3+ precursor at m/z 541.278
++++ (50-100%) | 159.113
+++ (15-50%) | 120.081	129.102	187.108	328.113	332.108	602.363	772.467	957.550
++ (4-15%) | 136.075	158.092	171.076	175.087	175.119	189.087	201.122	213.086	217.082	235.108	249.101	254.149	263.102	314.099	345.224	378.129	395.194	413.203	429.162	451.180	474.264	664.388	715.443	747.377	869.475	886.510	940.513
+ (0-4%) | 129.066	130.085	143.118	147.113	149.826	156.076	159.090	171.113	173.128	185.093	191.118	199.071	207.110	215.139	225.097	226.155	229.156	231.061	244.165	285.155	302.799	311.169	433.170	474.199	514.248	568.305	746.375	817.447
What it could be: {"SVTDDFANGIKEGLR": "almost certain"}
Elemental formula: C69H112N20O25
Intensity explained: 67%
Neutral mass: 1620.812 Da
Specificity: one end was not made by the enzyme
Residues whose order the peaks leave open: S1-V2, T3-F6, G13-L14
Ion assignments: 120.081 is immonium F, 143.118 is internal GI-CO, 158.092 is y1-NH3, 159.113 is a2, 171.113 is internal GI, 173.128 is internal VT-CO, 175.119 is y1, 187.108 is b2, 189.087 is internal TD-CO, 199.071 is internal TD-H2O, 201.122 is internal VT, 217.082 is internal TD, 231.061 is internal DD, 235.108 is internal DF-CO, 263.102 is internal DF, 285.155 is internal NGI, 314.099 is internal TDD-H2O, 332.108 is internal TDD, 345.224 is y3, 378.129 is internal DDF, 474.264 is y4, 602.363 is y5, 715.443 is y6, 772.467 is y7, 869.475 is y8-NH3, 886.510 is y8, 940.513 is y9-NH3, 957.550 is y9

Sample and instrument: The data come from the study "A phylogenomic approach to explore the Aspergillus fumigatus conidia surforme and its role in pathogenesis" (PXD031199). The sample: material: conidial surface peptides (trypsin shaving); medium: potato dextrose agar. Digestion protease: trypsin. Data were collected on Q Exactive HF.